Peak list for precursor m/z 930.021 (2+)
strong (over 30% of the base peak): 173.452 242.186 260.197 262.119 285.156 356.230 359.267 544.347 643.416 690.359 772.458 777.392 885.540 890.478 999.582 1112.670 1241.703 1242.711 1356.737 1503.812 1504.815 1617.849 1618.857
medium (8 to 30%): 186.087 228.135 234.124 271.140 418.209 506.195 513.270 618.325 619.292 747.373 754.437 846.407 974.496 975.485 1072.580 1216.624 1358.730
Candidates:
#1 LKNFDELNIEVGQVLK - near certain, 99%
Modified residues: none
Elemental formula: C84H139N21O26
Theoretical neutral mass: 1858.0200 Da
Source protein: DNA integrity scanning protein DisA (disA, Q8RGW9)
Location: 138-153
Residues whose order the peaks leave open: L1-K2, G12-Q13, L15-K16
Assignments: 186.087 = int. GQ; 228.135 = int. LN; 234.124 = int. NF-28; 242.186 = b2; 260.197 = y2; 262.119 = int. NF; 285.156 = int. VGQ; 356.230 = b3; 359.267 = y3; 544.347 = y5; 618.325 = b5; 643.416 = y6; 747.373 = b6; 772.458 = y7; 885.540 = y8; 974.496 = b8; 999.582 = y9; 1112.670 = y10; 1216.624 = b10; 1241.703 = y11; 1242.711 = y11 iso1; 1356.737 = y12; 1503.812 = y13; 1504.815 = y13 iso1; 1617.849 = y14; 1618.857 = y14 iso1

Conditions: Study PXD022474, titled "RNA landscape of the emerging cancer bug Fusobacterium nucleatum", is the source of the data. Sample origin: Fusobacterium nucleatum subsp. nucleatum ATCC 23726. The sample: strain: ATCC 23726. Enzyme: trypsin. Setup: Orbitrap Fusion, HCD.